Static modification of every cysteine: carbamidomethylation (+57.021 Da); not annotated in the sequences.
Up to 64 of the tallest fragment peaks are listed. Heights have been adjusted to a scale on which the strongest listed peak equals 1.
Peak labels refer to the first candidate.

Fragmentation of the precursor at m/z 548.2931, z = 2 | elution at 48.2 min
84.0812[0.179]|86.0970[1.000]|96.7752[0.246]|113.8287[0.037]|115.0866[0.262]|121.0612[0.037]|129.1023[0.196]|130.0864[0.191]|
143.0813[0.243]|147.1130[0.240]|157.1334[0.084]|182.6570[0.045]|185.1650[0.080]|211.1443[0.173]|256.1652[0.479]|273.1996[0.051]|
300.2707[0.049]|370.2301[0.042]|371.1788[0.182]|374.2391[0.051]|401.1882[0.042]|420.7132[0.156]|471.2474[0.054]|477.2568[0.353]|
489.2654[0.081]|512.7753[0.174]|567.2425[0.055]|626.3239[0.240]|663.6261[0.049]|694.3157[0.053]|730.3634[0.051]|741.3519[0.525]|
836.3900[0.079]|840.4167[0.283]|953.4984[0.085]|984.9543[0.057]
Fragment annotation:
- Imm-K-NH3, 84.0812
- Imm-L/I, 86.0970
- a2, 115.0866
- y1-H2O, 129.1023
- y1-NH3, 130.0864
- b2, 143.0813
- y1, 147.1130
- b3, 256.1652
- y6++, 371.1788
- y3, 374.2391
- y7++, 420.7132
- y8++, 477.2568
- y4, 489.2654
- y9++, 512.7753
- y5, 626.3239
- y6, 741.3519
- b8, 836.3900
- y7, 840.4167
- y8, 953.4984
Shortlist: {"AALVDHDNIK": 0.99}
Mods: none; Formula: C47H78N14O16; Precursor mass error: -0.3 ppm; Explained intensity: 81%; Bonds covered: 9 of 9; Protein match: Osmotically-inducible protein Y (osmY, P0AFH8); Residues: 65-74; Organism: Escherichia coli; Neutral mass: 1094.572 Da

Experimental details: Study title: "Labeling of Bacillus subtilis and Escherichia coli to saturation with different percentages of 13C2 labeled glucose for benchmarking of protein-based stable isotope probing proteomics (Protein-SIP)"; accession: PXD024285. The study covers Escherichia coli and Bacillus subtilis subsp. subtilis 6051-HGW. Sample details: strain: K12; material: cells; medium: M9 minimal medium with glucose; treatment: glucose-2-13C labeling; dose: 0% 13C2 glucose (natural abundance). The digesting enzyme was trypsin. Mass spectrometer Q Exactive Plus, fragmentation HCD.